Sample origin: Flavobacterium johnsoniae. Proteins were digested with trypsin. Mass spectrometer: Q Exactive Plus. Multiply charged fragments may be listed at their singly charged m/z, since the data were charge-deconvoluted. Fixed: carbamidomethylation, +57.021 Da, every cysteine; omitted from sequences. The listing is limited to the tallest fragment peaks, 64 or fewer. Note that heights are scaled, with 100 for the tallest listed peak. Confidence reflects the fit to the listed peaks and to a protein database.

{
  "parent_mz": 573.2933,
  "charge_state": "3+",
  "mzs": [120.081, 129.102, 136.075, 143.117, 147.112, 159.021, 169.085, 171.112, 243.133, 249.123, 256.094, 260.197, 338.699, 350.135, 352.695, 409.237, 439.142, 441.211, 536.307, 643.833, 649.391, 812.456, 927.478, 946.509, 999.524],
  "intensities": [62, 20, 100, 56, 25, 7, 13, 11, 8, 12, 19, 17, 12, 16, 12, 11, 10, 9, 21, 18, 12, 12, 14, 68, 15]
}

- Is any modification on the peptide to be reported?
  No, there is none to report.

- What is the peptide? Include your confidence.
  {"GIDTGIYADYIFELK": 0.99}

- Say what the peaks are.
  immonium F 120.081
y1-H2O 129.102
immonium Y 136.075
a2 143.117
y1 147.112
b2 171.112
EL internal 243.133
y2 260.197
YAD internal 350.135
y4 536.307
y5 649.391
y6 812.456
y7 927.478

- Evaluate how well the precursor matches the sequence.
  We calculate m/z 573.2943, so the error is -1.7 ppm.